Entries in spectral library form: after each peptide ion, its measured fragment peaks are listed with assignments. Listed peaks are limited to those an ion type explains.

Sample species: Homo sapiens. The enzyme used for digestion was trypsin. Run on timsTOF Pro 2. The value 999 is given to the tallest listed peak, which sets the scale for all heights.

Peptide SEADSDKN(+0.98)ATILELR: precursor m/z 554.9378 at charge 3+
288.198=27 (y2)
403.139=24 (b4)
417.243=56 (y3)
529.806=38 (y9²⁺)
530.327=397 (y4)
548.943=31 (prec-H2O³⁺)
643.411=200 (y5)
714.870=92 (y13-H2O²⁺)
744.458=140 (y6)
815.503=150 (y7)
912.513=53 (y8-H2O)
919.352=46 (b9)
930.523=224 (y8)
1002.395=29 (b10-H2O)
1020.429=66 (b10)
1058.602=31 (y9)
1260.686=99 (y11)
1357.694=63 (y12-H2O)
1375.703=339 (y12)
1446.740=999 (y13)
1575.776=178 (y14)
Estimated confidence: near certain, 98%